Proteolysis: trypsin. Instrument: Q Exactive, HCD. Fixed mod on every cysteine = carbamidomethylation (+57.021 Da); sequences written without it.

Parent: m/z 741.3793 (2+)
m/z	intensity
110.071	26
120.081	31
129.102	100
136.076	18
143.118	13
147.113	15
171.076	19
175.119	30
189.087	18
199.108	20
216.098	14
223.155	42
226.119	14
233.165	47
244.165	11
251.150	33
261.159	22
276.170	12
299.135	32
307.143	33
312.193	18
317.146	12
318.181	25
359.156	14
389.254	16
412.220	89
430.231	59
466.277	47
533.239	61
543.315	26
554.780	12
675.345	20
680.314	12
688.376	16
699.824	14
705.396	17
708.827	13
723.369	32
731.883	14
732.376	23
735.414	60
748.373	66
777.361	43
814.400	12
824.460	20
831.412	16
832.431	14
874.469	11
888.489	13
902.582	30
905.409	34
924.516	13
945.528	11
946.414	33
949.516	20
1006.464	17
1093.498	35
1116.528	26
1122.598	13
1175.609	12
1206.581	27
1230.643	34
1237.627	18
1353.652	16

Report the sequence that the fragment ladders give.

Since the precursor at m/z 741.3793 has charge 2+, its neutral mass is 1480.744 Da.

Reading from the C-terminal end, the y series starts at water plus a proton (19.018):
y1 147.113: +128.095 = K
y2 307.143: +160.030 = C(+57.02)
y4 533.239: +226.096 = tentatively E + P, order unknown
y5 680.314: +147.075 = F
y6 777.361: +97.047 = P
y? 905.409: +128.048 = tentatively Q, or A + G, order unknown
y? 1006.464: +101.055 = T
y? 1093.498: +87.034 = S
y? 1206.581: +113.083 = L/I
y? 1353.652: +147.071 = F
Intact peptide (MH+) less the final y ion: 128.10 = K

The b series is read from the N-terminus and starts from a proton (1.007):
b2 276.170: +275.163 = tentatively F + K, order unknown
b3 389.254: +113.084 = L/I
b? 705.396: +316.142 = tentatively C(+57.02) + R, order unknown
b? 949.516: +244.120 = tentatively F + P, or L/I + M, order unknown
b? 1175.609: +226.093 = tentatively E + P, order unknown
Subtract the last b ion from the whole peptide (MH+, less water): 288.13 = tentatively C(+57.02) + K, order unknown

These singly charged ions give only part of the sequence: KFLST<gap 128.048>PF<gap 226.093>CK. Leu and Ile weigh the same, so both are written L.

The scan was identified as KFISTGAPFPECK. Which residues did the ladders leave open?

GA weighs 128.059, for the gap of 128.048.
PE weighs 226.095, for the gap of 226.093.
The whole peptide comes to 1480.738 Da, against 1480.744 measured.

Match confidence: very high
Fragment assignments: 120.081 [imm F], 129.102 [y1-H2O], 147.113 [y1], 226.119 [internal GAP], 276.170 [b2], 307.143 [y2], 317.146 [internal STGA], 389.254 [b3], 533.239 [y4], 680.314 [y5], 705.396 [b7], 732.376 [prec-H2O²⁺], 777.361 [y6], 905.409 [y8], 949.516 [b9], 1006.464 [y9], 1093.498 [y10], 1175.609 [b11], 1206.581 [y11], 1353.652 [y12]